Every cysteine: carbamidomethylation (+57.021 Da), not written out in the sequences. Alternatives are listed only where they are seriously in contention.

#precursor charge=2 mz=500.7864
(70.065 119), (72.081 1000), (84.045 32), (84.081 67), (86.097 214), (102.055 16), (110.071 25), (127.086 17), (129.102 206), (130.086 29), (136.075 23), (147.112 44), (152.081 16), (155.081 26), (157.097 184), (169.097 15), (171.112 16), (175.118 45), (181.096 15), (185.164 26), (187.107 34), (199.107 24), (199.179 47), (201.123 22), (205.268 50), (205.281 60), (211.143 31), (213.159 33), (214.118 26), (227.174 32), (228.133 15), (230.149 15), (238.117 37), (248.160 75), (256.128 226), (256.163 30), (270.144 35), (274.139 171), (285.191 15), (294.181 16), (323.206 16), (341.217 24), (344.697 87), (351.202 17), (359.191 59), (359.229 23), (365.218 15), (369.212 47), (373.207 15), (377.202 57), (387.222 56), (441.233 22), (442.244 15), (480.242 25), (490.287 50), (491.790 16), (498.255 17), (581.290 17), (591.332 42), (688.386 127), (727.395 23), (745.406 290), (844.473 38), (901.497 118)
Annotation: 70.065 = imm P, 72.081 = imm V, 84.045 = imm E-H2O, 84.081 = imm K-NH3, 86.097 = imm L/I, 102.055 = imm E, 127.086 = int GP-CO, 129.102 = a2, 130.086 = y1-NH3, 147.112 = y1, 155.081 = int GP, 157.097 = b2, 171.112 = int PT-CO, 181.096 = int PT-H2O, 199.107 = int PT, 214.118 = int GVG, 230.149 = y2-H2O, 238.117 = int GPT-H2O, 248.160 = y2, 256.128 = int GPT, 256.163 = b3, 344.697 = y6^2, 359.191 = y3-H2O, 369.212 = int GPTI, 373.207 = y7^2, 377.202 = y3, 441.233 = int PTIE, 442.244 = y9-H2O^2, 490.287 = y4, 591.332 = y5, 688.386 = y6, 727.395 = y7-H2O, 745.406 = y7, 844.473 = y8, 901.497 = y9
Candidate: VGVGPTIETK
Match confidence: 0.99
Modifications: none
Elemental formula: C44H77N11O15
Monoisotopic mass: 999.5601 Da
Share of listed intensity explained: 78%
Bond coverage: 9 of 9
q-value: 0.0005
Stretches of unproven order: none

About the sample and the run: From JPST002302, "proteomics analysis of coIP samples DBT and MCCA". Derived from Mus musculus. Sample details: genotype: wild type; treatment: anti-MCCA antibody pull-down. enzyme=trypsin. Acquired on Q Exactive with HCD.